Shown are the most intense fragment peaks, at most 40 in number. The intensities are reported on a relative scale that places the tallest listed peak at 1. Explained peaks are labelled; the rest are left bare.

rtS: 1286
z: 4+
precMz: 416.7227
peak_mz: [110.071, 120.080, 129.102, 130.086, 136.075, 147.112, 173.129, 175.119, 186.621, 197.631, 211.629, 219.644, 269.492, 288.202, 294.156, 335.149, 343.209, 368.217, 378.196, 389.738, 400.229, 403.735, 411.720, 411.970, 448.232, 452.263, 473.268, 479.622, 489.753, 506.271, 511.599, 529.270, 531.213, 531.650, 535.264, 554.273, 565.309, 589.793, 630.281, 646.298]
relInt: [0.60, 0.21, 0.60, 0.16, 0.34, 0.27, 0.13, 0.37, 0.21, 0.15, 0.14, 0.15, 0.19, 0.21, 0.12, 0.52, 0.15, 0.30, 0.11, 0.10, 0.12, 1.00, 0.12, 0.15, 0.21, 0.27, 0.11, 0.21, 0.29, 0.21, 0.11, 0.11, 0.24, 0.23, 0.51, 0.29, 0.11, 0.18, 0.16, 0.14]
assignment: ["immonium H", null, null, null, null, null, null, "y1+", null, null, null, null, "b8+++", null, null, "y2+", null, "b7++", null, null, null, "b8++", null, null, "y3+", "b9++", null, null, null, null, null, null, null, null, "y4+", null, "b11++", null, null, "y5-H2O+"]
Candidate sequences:
1. ATHAVVRAPPESLC(cam)R [0.99]
Mods: carbamidomethylation on C14
Calculated monoisotopic mass: 1662.8624 Da
Precursor mass error: -0.4 ppm
Share of listed intensity explained: 43%
Organism: Mus musculus
Precursor neutral mass: 1662.862 Da

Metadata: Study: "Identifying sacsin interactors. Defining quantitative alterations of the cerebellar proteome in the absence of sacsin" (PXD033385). Species listed for the study: Homo sapiens and Mus musculus. The study asks what sacsin, the protein lost in the neurodegenerative ataxia ARSACS, does in neurons. Endogenous sacsin was immunoprecipitated from SH-SY5Y cells differentiated into neurons, with SACS knockout cells as the negative control, to find its interactors. Label-free proteomics compared cerebella of 5-month-old Sacs knockout and wild-type mice (3 each, each injected twice). Sample conditions: strain: C57BL/6; material: cerebellum; genotype: wild type; extract: whole tissue lysate (8 M urea); method: Orbitrap Exploris 480. Digested with trypsin. The experiment used HCD for fragmentation.